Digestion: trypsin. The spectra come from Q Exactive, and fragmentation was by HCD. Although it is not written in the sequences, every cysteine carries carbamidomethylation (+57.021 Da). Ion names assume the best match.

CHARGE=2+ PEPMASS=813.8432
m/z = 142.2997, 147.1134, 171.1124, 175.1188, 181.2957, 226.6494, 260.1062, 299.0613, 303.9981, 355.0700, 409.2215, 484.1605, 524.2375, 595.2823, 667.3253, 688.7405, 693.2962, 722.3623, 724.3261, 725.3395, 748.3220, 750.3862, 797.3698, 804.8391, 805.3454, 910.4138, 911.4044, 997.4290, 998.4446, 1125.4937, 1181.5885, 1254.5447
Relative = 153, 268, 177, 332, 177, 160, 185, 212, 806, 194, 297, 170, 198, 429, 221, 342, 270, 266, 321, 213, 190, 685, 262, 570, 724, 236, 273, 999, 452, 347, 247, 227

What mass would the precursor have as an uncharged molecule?
Evaluating 2 × (m/z − 1.00728) gives 1625.672 Da.

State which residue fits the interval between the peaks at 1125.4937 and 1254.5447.
They sit 129.0510 apart, and that matches glutamate (E) (residue mass 129.0426).

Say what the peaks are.
997.4290 y8, 805.3454 precursor-H2O^2 13C, 804.8391 precursor-H2O^2, 595.2823 y5, 1125.4937 y9, 175.1188 y1, 724.3261 y6, 409.2215 y3, 910.4138 y7, 1254.5447 y10, 524.2375 y4, 484.1605 b4-H2O

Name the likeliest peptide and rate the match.
QDEEQSWEADYAR (confidence 90%)

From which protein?
Caprin family member 2 (CAPRIN2, A0A3Q1MWB6), residues 328 to 340.